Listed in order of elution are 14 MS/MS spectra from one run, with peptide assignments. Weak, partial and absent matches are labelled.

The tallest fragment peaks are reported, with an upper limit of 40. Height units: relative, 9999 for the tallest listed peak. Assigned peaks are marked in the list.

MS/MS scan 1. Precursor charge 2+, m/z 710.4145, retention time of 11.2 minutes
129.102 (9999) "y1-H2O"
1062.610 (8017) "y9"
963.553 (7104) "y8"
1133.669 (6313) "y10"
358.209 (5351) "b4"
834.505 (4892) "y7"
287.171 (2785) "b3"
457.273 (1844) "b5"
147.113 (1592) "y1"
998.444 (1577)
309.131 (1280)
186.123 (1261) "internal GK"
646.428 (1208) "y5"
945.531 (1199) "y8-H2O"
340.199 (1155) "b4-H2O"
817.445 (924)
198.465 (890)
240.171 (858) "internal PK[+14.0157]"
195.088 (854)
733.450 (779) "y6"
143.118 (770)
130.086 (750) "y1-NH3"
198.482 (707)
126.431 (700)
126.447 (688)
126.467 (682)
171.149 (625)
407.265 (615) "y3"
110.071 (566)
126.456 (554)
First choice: TGKAVETSPK[+14.0157]FIK
ID confidence: 85%
Protein match: Elongation factor 1-alpha (TEF, Q09069)
Residues the ladder does not order: T1-K3, P9-K10, F11-I12

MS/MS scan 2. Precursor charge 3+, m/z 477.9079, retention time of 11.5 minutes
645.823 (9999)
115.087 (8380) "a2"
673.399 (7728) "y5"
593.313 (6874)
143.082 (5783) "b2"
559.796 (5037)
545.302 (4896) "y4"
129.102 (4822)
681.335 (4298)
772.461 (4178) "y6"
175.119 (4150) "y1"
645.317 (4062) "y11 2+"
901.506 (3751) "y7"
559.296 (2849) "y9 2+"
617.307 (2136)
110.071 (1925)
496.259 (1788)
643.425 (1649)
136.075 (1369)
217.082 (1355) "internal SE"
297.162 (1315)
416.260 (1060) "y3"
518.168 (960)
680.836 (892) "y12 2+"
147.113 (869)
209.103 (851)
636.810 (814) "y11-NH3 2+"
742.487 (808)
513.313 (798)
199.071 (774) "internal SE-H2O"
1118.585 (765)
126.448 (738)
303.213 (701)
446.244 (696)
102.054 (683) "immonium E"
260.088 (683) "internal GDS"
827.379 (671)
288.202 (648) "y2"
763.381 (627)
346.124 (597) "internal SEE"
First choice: AAGDSEEVKEQLR
ID confidence: 99%
Protein match: Oxo-4-hydroxy-4-carboxy-5-ureidoimidazoline decarboxylase domain-containing protein (SMACR_02049, A0A8S8ZSE6)
Specificity: one end was not made by the enzyme
Residues the ladder does not order: G3-D4, S5-E6

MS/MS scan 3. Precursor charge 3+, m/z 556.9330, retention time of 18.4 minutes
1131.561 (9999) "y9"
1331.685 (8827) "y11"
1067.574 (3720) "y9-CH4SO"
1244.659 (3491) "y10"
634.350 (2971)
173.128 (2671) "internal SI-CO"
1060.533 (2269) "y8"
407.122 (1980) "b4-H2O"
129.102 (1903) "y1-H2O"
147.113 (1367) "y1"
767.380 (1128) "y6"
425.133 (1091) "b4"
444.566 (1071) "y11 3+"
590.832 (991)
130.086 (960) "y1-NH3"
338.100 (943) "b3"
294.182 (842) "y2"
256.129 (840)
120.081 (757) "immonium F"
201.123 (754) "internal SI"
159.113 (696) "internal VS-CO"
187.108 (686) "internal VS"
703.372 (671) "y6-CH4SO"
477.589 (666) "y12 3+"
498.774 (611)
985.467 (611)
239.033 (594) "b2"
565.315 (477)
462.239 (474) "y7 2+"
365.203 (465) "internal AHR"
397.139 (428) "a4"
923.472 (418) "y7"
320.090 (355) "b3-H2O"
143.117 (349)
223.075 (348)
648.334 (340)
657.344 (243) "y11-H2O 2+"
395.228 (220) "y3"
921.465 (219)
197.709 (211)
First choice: SC[+47.9847]VSIAHRPM[+15.9949]QTFK
ID confidence: 85%
Protein match: Importin N-terminal domain-containing protein (SMACR_04965, A0A8S8ZZS3)
Residues the ladder does not order: S1-C2, P9-Q11

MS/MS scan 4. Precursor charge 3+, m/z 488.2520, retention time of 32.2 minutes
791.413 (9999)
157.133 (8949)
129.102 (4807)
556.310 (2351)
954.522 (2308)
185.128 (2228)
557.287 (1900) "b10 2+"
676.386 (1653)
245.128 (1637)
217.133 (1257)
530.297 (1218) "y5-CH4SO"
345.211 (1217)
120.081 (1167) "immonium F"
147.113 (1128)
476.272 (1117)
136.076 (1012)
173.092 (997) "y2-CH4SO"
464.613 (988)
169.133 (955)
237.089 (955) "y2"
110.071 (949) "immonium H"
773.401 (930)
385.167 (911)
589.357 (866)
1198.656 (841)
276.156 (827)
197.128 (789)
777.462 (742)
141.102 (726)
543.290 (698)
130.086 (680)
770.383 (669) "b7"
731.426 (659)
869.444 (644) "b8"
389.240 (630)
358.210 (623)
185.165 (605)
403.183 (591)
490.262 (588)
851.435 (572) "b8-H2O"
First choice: TSHTTNKVPFIM[+15.9949]A
ID confidence: 70%

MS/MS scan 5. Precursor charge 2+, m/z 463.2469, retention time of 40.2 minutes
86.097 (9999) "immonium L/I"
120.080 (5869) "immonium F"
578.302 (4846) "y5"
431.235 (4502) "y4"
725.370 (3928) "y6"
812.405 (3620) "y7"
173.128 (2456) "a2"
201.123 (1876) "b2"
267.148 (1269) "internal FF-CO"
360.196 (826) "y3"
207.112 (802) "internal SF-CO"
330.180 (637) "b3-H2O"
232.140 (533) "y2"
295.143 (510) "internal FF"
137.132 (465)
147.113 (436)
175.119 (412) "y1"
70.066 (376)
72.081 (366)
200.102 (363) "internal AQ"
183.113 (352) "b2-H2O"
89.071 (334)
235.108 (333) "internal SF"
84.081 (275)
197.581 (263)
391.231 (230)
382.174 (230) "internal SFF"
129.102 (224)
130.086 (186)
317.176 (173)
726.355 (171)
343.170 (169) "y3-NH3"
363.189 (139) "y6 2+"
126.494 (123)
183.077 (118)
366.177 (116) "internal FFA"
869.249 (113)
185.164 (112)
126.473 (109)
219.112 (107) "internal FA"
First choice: ISFFAQGR
ID confidence: 99%
Protein match: Rhamnogalacturonase A/B/Epimerase-like pectate lyase domain-containing protein (SMACR_09511, A0A8S8ZC93)
Specificity: one end was not made by the enzyme
Residues the ladder does not order: none

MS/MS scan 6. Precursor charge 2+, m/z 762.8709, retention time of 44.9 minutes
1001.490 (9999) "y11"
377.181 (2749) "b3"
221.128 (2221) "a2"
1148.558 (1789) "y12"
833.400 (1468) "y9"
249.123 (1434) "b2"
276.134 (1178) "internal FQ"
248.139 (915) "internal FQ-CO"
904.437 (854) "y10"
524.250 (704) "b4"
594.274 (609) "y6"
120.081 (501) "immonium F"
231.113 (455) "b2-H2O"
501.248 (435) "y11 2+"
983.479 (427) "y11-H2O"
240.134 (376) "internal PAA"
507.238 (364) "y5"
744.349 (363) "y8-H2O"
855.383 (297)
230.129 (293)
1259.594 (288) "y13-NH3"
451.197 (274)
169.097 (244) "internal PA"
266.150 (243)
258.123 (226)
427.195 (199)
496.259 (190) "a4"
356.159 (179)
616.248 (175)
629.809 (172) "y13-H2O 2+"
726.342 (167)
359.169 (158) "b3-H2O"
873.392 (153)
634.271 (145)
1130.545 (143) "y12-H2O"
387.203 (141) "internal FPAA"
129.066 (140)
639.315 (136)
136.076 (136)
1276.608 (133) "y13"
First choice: TFQFPAAPASGSSEK
ID confidence: 99%
Protein match: RNB domain-containing protein (SMACR_07544, A0A8S8ZWR5)
Specificity: one end was not made by the enzyme
Residues the ladder does not order: T1-F2, A7-A9, G11-K15

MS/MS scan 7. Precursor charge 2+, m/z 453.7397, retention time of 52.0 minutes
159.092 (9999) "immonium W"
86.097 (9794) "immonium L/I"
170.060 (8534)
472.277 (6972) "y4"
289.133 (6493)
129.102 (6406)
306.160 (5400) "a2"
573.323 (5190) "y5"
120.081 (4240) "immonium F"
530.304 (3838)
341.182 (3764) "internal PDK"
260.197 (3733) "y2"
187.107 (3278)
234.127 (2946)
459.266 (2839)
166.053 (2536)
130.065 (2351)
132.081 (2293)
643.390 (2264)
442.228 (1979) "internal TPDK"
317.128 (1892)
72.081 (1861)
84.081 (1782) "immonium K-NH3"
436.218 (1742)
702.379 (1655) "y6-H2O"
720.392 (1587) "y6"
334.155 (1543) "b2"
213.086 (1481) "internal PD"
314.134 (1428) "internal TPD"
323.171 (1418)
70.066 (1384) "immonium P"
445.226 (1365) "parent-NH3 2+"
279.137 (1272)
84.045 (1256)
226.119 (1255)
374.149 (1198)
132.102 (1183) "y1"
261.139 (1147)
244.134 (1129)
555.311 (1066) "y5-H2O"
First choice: WFTPDKL
ID confidence: 99%
Protein match: Multicopper oxidase (SMACR_03042, A0A8S8ZTW7)
Specificity: one end was not made by the enzyme
Residues the ladder does not order: P4-D5

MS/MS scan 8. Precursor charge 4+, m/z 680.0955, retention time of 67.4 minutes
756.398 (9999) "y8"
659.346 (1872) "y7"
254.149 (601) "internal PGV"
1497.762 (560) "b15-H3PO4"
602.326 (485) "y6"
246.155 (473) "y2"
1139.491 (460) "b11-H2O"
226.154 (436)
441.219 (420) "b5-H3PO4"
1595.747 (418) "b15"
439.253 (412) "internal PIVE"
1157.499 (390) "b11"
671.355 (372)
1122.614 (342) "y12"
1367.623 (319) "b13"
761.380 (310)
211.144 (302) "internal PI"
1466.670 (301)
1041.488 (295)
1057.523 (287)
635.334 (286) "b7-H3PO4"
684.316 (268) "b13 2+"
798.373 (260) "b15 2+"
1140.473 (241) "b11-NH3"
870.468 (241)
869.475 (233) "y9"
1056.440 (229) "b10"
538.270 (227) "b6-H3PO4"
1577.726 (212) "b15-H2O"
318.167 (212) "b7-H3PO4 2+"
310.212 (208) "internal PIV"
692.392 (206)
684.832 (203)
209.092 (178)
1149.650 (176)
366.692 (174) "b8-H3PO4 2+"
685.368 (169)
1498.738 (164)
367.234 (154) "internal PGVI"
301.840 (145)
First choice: ASRGS[+79.9663]PPPPETPIVEPGVIPGGGIEAR
ID confidence: 85%
Next best: AS[+79.9663]RGSPPPPETPIVEPGVIPGGGIEAR (10%)
These differ only in where the modification sits.
Protein match: Putative signalling cascade component (pro40, Q6KCN9)
Residues the ladder does not order: A1-E10, P12-I13, V14-E15, P16-V18, G22-E25, A26-R27

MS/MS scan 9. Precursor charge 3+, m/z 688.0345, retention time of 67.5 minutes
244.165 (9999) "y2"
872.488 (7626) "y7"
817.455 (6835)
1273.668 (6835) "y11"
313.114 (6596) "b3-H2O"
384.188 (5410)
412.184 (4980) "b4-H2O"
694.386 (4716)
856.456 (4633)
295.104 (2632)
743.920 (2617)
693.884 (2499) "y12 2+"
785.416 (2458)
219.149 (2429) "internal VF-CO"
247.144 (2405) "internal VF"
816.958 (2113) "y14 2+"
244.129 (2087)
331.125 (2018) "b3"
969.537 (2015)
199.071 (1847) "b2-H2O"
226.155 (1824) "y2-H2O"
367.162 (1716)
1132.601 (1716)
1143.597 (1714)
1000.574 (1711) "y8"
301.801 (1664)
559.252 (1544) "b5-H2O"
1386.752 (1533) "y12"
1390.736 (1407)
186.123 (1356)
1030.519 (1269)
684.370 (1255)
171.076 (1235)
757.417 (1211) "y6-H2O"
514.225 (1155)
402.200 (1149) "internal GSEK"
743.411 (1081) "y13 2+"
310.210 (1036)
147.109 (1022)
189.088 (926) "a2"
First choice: ESNVFVIGSEKPW[+31.9898]ISLPK
ID confidence: 35%

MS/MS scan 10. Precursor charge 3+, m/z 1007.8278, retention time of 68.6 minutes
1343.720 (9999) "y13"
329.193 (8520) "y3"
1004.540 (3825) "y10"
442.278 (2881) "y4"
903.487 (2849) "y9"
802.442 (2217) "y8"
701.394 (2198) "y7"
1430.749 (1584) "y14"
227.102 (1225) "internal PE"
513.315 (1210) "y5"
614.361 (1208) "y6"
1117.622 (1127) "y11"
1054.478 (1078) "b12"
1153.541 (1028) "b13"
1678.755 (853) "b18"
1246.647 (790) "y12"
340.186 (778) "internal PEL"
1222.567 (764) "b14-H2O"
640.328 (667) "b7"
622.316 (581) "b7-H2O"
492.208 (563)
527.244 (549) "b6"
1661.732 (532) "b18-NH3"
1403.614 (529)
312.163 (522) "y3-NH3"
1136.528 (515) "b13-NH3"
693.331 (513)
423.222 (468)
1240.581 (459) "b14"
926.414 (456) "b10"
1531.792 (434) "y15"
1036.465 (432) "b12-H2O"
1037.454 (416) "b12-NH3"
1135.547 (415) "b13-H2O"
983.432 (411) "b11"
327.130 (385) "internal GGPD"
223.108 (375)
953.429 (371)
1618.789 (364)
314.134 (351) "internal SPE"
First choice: SIGGPDLNGN[+0.9840]GAVSYSTSPELTTTSTALPGR
ID confidence: 55%
Next best: SIGGPDLN[+0.9840]GNGAVSYSTSPELTTTSTALPGR (40%)
These differ only in where the modification sits.
Protein match: Sorting nexin MVP1 (SMACR_02076, A0A8S8ZVA5)

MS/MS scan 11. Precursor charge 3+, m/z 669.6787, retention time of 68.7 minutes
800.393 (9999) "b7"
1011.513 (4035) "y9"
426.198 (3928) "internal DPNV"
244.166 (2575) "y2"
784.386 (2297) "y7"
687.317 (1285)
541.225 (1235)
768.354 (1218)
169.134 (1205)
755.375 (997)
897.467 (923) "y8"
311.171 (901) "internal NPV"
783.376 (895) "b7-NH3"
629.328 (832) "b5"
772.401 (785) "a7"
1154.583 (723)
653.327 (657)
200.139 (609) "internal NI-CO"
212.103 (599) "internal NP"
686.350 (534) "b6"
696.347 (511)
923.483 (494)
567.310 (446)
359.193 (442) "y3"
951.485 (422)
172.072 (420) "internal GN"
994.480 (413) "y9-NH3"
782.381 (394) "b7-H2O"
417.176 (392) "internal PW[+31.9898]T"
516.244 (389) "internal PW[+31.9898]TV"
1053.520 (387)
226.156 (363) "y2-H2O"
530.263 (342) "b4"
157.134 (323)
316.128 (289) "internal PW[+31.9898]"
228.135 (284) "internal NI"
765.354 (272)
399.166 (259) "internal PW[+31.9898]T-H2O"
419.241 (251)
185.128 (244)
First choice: IPW[+31.9898]TVGNPVNIDPNVDPK
ID confidence: 85%
Protein match: Multicopper oxidase (SMACR_03042, A0A8S8ZTW7)
Residues the ladder does not order: I1-T4, P8-V9, D12-V15, P17-K18

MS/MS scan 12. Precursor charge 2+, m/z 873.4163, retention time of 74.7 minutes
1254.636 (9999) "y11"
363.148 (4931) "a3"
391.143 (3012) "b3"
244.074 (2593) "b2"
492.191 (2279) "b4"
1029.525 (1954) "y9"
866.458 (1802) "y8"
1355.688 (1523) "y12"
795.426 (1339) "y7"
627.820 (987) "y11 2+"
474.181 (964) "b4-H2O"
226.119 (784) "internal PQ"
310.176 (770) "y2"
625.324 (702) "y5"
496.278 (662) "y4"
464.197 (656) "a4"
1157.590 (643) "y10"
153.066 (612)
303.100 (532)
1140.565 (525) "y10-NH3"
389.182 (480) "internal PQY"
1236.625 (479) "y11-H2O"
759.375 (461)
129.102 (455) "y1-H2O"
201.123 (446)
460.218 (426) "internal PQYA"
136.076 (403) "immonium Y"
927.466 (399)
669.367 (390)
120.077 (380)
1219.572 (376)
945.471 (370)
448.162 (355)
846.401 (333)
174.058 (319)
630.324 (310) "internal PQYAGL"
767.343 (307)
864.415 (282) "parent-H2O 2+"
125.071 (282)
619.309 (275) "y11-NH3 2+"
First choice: [+26.0157]-C[+57.0215]GFTPQYAGLESVYK
ID confidence: 85%
Protein match: Glutathione peroxidase (SMACR_06594, A0A8S8ZXK0)
Residues the ladder does not order: C1-G2, G9-L10, S12-V13, Y14-K15

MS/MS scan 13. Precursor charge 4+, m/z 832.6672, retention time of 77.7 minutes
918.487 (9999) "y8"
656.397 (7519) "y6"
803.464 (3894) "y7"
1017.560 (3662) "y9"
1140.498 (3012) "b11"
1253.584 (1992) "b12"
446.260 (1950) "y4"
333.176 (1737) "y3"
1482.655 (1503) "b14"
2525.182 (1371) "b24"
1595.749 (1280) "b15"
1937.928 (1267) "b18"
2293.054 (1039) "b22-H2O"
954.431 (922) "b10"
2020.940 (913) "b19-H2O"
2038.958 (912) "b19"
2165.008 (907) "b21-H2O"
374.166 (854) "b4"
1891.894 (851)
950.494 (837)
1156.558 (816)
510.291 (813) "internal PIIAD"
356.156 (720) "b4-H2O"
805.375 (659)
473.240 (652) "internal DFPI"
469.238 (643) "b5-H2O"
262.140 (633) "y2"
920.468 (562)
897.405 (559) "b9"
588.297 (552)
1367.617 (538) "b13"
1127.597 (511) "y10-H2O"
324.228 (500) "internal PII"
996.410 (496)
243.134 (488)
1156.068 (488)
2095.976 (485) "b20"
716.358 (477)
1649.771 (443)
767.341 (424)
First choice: SANTLGSHEGWINDIKDVTGSQVDFPIIADK
ID confidence: 99%
Protein match: Thioredoxin domain-containing protein (SMACR_07435, A0A8S8ZLW2)
Specificity: one end was not made by the enzyme
Residues the ladder does not order: S1-T4, L5-E9, K16-V18, S21-Q22, P26-I27, D30-K31

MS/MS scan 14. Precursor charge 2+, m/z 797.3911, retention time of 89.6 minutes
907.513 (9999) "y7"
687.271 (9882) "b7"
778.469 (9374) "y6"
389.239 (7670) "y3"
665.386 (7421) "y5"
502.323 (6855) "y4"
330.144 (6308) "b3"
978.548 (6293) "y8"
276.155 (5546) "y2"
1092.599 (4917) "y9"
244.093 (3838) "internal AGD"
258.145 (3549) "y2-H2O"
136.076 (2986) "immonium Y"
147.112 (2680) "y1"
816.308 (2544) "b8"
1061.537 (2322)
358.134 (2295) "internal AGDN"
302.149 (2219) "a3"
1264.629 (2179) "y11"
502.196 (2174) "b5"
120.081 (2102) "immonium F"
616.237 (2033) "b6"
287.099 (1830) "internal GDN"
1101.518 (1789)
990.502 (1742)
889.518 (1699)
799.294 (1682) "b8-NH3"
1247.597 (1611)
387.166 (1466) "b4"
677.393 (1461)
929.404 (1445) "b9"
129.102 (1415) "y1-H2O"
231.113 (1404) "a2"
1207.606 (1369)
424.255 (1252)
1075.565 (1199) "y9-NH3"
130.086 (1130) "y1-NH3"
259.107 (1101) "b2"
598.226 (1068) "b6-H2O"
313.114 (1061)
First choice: [-18.0106]-EFAGDNAELYLLEK
ID confidence: 75%

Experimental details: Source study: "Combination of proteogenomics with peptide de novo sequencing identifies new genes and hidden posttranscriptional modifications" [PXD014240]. The sample under study is from Sordaria macrospora. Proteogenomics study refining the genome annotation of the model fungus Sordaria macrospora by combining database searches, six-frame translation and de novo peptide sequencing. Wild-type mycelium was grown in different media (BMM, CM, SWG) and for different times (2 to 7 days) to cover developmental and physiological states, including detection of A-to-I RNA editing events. The sample: strain: R19027 (wild type); genotype: wild type; genome: PRJNA391581; material: mycelium; time: 7 days; medium: BMM liquid medium; method: trypsin digestion, pH 8. Digestion of the proteins employed trypsin.